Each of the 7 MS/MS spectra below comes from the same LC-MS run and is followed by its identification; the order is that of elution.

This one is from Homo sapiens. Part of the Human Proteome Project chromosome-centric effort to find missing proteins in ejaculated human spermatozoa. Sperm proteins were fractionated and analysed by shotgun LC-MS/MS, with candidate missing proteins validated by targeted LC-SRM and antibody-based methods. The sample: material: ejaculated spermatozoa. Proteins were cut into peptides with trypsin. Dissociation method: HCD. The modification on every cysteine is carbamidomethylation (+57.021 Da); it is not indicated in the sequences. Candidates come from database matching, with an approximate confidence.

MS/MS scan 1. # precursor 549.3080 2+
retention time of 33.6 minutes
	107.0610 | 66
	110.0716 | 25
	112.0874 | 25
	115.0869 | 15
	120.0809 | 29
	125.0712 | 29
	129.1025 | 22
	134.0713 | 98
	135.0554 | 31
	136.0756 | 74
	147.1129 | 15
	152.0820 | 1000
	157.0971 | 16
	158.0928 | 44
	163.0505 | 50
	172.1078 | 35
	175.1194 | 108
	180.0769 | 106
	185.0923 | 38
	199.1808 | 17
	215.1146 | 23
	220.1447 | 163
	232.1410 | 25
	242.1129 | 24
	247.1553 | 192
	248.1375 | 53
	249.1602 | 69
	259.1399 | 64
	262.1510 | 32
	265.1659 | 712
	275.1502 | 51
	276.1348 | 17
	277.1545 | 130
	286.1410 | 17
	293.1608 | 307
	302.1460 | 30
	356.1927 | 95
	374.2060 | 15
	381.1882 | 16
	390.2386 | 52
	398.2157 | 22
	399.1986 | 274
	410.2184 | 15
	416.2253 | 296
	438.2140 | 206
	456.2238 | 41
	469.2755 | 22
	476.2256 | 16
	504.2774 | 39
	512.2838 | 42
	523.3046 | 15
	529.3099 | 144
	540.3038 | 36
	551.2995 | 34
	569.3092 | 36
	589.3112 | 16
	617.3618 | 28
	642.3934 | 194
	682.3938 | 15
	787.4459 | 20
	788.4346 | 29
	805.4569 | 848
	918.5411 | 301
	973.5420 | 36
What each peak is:
- y_1 +R, 175.1194
- y_2 +G, 232.1410
- y_4 +PS, 416.2253
- y_5 +L, 529.3099
- y_6 +L, 642.3934
- y_7 +Y, 805.4569
- y_8 +I, 918.5411
- b_1 +(+42.01)-H, 180.0769
- b_2 +I, 293.1608
- b_3 +Y, 456.2238
- b_4 +L, 569.3092
- b_5 +L, 682.3938
- y_1-17, 158.0928
- y_2-17, 215.1146
- y_3-17, 302.1460
- y_4-18, 398.2157
- y_4-17, 399.1986
- y_5-17, 512.2838
- y_7-18, 787.4459
- y_7-17, 788.4346
- b_2-18, 275.1502
- b_3-18, 438.2140
- b_4-18, 551.2995
- a_1, 152.0820
- a_2, 265.1659
- precursor-18^2+, 540.3038
- internal PS-28, 157.0971
- internal PS, 185.0923
- internal PSG, 242.1129
- internal IY-28, 249.1602
- internal IY, 277.1545
- internal IYL, 390.2386
- imm(H), 110.0716
- imm(R-17), 112.0874
- imm(Y), 136.0756
Proposed sequence: (+42.01)-HIYLLPSGR - almost certain
Source protein: Aspartate aminotransferase, cytoplasmic (GOT1, P17174)

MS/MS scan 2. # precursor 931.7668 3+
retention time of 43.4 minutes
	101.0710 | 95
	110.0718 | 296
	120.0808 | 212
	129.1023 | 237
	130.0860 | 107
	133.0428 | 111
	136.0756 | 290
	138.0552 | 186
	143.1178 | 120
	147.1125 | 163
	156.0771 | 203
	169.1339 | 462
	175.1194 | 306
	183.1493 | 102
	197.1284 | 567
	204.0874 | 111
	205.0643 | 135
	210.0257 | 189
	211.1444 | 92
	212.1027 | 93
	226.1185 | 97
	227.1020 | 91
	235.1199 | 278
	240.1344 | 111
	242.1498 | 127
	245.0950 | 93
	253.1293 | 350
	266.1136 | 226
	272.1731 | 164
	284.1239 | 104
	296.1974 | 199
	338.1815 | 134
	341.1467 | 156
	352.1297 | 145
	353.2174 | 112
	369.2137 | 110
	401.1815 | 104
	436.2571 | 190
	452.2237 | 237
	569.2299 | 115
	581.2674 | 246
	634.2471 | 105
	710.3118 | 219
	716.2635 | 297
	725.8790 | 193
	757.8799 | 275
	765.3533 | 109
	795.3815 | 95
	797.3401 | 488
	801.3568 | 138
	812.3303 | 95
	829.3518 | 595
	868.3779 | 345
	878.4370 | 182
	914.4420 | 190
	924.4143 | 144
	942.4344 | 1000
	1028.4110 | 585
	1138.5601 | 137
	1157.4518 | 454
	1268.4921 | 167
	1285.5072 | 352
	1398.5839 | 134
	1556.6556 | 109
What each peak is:
- y_1 +R, 175.1194
- y_2 +Y, 338.1815
- y_3 +N, 452.2237
- y_4 +E, 581.2674
- y_5 +E, 710.3118
- y_6 +S, 797.3401
- y_7 +A, 868.3779
- y_8 +C, 1028.4110
- y_9 +E, 1157.4518
- y_10 +Q, 1285.5072
- y_11 +L, 1398.5839
- y_13 +GT, 1556.6556
- b_5, 569.2299
- b_6 +M(+15.99), 716.2635
- b_7 +L, 829.3518
- b_8 +I, 942.4344
- b_10 +PV, 1138.5601
- y_10-17, 1268.4921
- y_10-18^2+, 634.2471
- b_7-64, 765.3533
- b_7-17, 812.3303
- b_8-64, 878.4370
- b_8-18, 924.4143
- a_7, 801.3568
- a_8, 914.4420
- internal PV-28, 169.1339
- internal IP-28, 183.1493
- internal PV, 197.1284
- internal IP, 211.1444
- internal LQ, 242.1498
- internal PVV, 296.1974
- internal PVVG, 353.2174
- imm(Q), 101.0710
- imm(H), 110.0718
- imm(C(cam)), 133.0428
- imm(Y), 136.0756
Proposed sequence: TSHENM(+15.99)LIPVVGTLQECASEENYR - almost certain
Source protein: Outer dynein arm-docking complex subunit 2 (ODAD2, Q5T2S8)

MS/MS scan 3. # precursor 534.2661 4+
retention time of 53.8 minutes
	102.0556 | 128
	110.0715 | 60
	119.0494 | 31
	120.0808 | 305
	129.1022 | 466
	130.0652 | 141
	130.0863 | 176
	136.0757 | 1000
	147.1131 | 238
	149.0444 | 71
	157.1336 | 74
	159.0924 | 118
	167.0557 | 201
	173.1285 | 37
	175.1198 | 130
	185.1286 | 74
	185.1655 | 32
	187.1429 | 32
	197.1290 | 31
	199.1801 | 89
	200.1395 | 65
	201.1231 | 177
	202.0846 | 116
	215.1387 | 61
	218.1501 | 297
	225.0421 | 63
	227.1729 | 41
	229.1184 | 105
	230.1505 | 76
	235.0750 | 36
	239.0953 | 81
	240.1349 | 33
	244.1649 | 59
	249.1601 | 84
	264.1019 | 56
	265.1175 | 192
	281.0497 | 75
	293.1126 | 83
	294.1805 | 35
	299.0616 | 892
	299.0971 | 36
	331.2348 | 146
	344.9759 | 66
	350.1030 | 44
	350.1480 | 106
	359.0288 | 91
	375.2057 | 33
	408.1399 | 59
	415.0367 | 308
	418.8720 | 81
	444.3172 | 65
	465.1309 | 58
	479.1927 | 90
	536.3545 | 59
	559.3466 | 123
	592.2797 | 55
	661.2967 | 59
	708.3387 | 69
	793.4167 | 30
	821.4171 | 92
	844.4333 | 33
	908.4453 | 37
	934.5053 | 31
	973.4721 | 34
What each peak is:
- y_1 +K, 147.1131
- y_2 +A, 218.1501
- y_3 +I, 331.2348
- y_4 +L, 444.3172
- y_5 +D, 559.3466
- y_7 +SM(+15.99), 793.4167
- y_8 +D, 908.4453
- b_2 +TK, 230.1505
- b_5 +YWE, 708.3387
- b_6 +L, 821.4171
- b_7 +I, 934.5053
- y_1-18, 129.1022
- y_1-17, 130.0863
- y_2-18, 200.1395
- y_2-17, 201.1231
- b_3-18, 375.2057
- internal DSM(+15.99), 350.1030
- internal YED, 408.1399
- internal DSM(+15.99)D, 465.1309
- internal YWE, 479.1927
- internal YWEL, 592.2797
- imm(E), 102.0556
- imm(Y), 136.0757
- imm(W), 159.0924
Proposed sequence: TKYWELIYEDSM(+15.99)DLIAK - almost certain
Source protein: Citrate synthase, mitochondrial (CS, O75390)

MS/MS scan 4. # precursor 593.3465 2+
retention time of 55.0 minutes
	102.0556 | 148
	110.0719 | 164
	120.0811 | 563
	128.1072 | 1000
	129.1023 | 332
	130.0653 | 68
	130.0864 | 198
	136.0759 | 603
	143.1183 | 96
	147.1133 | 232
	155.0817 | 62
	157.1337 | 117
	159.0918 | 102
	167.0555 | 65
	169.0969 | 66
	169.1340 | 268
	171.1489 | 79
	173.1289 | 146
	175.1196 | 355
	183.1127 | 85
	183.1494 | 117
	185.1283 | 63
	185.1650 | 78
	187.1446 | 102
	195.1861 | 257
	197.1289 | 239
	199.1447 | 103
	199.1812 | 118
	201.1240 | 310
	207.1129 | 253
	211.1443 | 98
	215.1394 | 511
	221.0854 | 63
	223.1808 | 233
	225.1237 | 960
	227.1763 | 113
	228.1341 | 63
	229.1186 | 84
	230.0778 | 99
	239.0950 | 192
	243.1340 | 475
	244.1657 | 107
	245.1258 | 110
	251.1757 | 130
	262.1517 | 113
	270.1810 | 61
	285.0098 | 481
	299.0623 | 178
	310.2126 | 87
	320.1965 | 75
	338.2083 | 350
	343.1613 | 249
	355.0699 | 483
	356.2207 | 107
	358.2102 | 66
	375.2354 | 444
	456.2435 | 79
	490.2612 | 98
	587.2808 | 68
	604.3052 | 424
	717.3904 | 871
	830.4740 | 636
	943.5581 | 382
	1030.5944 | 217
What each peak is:
- y_1 +R, 175.1196
- y_2 +S, 262.1517
- y_3 +I, 375.2354
- y_4 +D, 490.2612
- y_5 +N, 604.3052
- y_6 +L, 717.3904
- y_7 +L, 830.4740
- y_8 +L, 943.5581
- y_9 +S, 1030.5944
- b_2 +(+42.01)-LS, 243.1340
- b_3 +L, 356.2207
- y_2-17, 245.1258
- y_3-17, 358.2102
- y_5-17, 587.2808
- b_2-18, 225.1237
- b_3-18, 338.2083
- a_1, 128.1072
- a_2, 215.1394
- internal SL-28, 173.1289
- internal SL-18, 183.1127
- internal LL-28, 199.1812
- internal SL, 201.1240
- internal LL, 227.1763
- internal LN, 228.1341
- internal DI, 229.1186
- internal ND, 230.0778
- internal LND, 343.1613
- internal LLND, 456.2435
Proposed sequence: (+42.01)-LSLLLNDISR - almost certain
Source protein: Pachytene checkpoint protein 2 homolog (TRIP13, Q15645)

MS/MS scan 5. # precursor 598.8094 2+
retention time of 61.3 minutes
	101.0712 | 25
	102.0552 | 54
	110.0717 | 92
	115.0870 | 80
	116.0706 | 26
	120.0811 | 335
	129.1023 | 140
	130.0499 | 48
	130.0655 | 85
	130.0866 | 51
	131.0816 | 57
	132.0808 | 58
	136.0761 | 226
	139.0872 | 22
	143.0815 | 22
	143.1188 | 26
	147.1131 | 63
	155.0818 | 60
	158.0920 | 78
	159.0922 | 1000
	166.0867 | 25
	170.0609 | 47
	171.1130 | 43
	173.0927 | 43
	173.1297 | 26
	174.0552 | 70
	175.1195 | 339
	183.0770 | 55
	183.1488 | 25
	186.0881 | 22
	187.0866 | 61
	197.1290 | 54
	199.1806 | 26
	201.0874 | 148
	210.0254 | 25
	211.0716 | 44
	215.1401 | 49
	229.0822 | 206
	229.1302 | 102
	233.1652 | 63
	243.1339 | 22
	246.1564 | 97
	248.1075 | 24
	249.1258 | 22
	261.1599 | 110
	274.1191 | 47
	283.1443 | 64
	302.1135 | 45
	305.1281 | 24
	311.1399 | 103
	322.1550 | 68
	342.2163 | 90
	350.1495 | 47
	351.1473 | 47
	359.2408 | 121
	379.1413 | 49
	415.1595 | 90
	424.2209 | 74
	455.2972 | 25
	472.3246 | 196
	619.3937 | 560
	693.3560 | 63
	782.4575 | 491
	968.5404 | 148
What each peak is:
- y_1 +R, 175.1195
- y_2 +A, 246.1564
- y_3 +L, 359.2408
- y_4 +L, 472.3246
- y_5 +F, 619.3937
- y_6 +Y, 782.4575
- y_7 +W, 968.5404
- y_1-17, 158.0920
- y_2-17, 229.1302
- y_3-17, 342.2163
- y_4-17, 455.2972
- internal FL-28, 233.1652
- internal FL, 261.1599
- internal YF-28, 283.1443
- internal YF, 311.1399
- internal WY-28, 322.1550
- internal WY, 350.1495
- internal YFL, 424.2209
- imm(F), 120.0811
- imm(Y), 136.0761
- imm(W), 159.0922
Proposed sequence: (+43.01)-ANWYFLLAR - highly likely
Source protein: Medium-chain specific acyl-CoA dehydrogenase, mitochondrial (ACADM, P11310)

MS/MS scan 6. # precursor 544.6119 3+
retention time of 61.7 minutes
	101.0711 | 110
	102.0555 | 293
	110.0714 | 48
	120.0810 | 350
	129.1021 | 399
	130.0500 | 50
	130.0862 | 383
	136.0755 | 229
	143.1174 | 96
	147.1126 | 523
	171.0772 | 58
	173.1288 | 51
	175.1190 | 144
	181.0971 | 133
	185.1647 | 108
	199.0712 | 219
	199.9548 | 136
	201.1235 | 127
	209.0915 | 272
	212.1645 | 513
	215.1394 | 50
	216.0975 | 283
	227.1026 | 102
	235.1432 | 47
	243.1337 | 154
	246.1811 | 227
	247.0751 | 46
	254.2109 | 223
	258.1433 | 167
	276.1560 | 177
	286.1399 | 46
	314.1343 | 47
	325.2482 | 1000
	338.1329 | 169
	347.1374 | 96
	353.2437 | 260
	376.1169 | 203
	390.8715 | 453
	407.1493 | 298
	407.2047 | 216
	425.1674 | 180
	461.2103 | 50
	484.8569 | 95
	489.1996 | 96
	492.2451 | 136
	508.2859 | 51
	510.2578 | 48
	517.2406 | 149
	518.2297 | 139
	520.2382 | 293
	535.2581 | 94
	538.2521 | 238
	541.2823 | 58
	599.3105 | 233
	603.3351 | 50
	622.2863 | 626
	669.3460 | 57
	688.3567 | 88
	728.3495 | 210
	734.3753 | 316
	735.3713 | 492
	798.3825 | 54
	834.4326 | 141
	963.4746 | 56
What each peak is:
- y_1 +K, 147.1126
- y_2 +E, 276.1560
- y_4 +QM, 535.2581
- y_5 +S, 622.2863
- y_6 +L, 735.3713
- y_7 +V, 834.4326
- y_8 +Q(+0.98), 963.4746
- b_2 +EP, 227.1026
- b_6, 669.3460
- b_7 +Q(+0.98), 798.3825
- y_1-18, 129.1021
- y_1-17, 130.0862
- y_2-18, 258.1433
- y_4-18, 517.2406
- y_4-17, 518.2297
- b_2-18, 209.0915
- b_3-18, 338.1329
- b_4-18, 425.1674
- b_5-18, 538.2521
- a_1, 102.0555
- internal PES, 314.1343
- internal SQM, 347.1374
- imm(Q), 101.0711
Proposed sequence: EPESILQ(+0.98)VLSQMEK - almost certain
Source protein: Aspartate aminotransferase, cytoplasmic (GOT1, P17174)

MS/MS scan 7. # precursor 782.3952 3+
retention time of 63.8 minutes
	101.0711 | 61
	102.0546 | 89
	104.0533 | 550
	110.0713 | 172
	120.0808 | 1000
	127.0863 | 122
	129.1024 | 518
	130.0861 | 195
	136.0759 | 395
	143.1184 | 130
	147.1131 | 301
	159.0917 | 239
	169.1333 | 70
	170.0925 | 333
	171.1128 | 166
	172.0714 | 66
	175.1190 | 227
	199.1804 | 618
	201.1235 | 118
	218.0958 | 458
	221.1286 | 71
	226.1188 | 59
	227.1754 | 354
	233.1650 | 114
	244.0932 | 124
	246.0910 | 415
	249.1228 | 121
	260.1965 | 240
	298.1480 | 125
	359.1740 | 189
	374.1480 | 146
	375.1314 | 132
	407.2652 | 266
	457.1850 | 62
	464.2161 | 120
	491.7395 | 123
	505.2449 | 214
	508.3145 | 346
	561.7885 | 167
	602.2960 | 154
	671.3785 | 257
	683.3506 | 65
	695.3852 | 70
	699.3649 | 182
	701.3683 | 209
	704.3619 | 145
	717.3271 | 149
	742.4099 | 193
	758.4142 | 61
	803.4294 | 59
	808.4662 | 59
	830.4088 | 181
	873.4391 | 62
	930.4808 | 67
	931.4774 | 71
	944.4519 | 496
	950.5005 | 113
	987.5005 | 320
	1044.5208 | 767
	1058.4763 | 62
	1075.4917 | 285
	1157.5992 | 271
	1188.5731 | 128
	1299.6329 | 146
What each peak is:
- y_1 +K, 147.1131
- y_2 +L, 260.1965
- y_3 +F, 407.2652
- y_4 +T, 508.3145
- y_5 +Y, 671.3785
- y_6 +A, 742.4099
- y_8 +GM, 930.4808
- y_9 +G, 987.5005
- y_10 +G, 1044.5208
- y_11 +I, 1157.5992
- b_2 +NM, 246.0910
- b_3 +L, 359.1740
- b_5 +DK, 602.2960
- b_6 +V, 701.3683
- b_8 +NE, 944.4519
- b_9 +M, 1075.4917
- b_10 +I, 1188.5731
- y_1-18, 129.1024
- y_1-17, 130.0861
- b_6-18, 683.3506
- b_8-17^2+, 464.2161
- b_9-17, 1058.4763
- a_2, 218.0958
- internal IG-28, 143.1184
- internal IG, 171.1128
- internal GGG, 172.0714
- internal II-28, 199.1804
- internal TF-28, 221.1286
- internal II, 227.1754
- internal NE, 244.0932
- internal TF, 249.1228
- internal NEM, 375.1314
- imm(E), 102.0546
- imm(M), 104.0533
- imm(F), 120.0808
- imm(Y), 136.0759
- y_8 isotope, 931.4774
Proposed sequence: NMLDKVNEMIIGGGMAYTFLK - almost certain
Source protein: Phosphoglycerate kinase 2 (PGK2, P07205)